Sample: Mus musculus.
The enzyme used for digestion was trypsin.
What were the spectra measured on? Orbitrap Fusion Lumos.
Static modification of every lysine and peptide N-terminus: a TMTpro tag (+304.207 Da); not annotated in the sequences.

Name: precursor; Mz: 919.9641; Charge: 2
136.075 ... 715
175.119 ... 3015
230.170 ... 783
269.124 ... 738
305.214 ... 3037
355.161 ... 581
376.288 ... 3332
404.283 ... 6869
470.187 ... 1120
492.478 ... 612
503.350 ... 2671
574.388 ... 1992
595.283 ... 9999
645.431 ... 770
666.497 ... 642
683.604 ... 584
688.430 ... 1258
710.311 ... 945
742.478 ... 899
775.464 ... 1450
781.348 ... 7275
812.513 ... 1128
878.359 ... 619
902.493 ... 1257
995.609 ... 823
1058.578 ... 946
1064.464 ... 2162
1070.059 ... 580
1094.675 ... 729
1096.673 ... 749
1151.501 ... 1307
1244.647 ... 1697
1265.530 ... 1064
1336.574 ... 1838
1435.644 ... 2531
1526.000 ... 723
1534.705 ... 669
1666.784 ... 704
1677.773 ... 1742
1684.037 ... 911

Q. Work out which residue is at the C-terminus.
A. Arginine, i.e. R.

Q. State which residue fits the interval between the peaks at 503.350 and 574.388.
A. The interval measures 71.038 and matches alanine (A), residue mass 71.037.

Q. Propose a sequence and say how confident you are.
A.
#1 VVANSPAN(deam)ADYQER [confident]

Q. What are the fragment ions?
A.
- 595.283: y4
- 781.348: y6
- 404.283: b1
- 376.288: a1
- 305.214: whole tag
- 175.119: y1
- 503.350: b2
- 1435.644: y13
- 1064.464: y9
- 574.388: b3
- 1336.574: y12
- 1244.647: b10
- 775.464: b5
- 1151.501: y10
- 688.430: b4
- 470.187: int(PAN(deam)AD)
- 1265.530: y11
- 1058.578: b8
- 710.311: y5
- 136.075: imm. Y
- 878.359: y7-H2O
- 355.161: int(PAN(deam)A)

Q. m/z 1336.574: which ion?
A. The ion at m/z 1336.574 is y12, corresponding to the last 12 residues (ANSPANADYQER), charge 1+.

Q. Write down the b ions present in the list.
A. b1, b2, b3, b4, b5, b8 and b10.

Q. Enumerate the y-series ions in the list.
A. y1, y4, y5, y6, y9, y10, y11, y12 and y13.

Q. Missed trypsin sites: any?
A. No site was missed.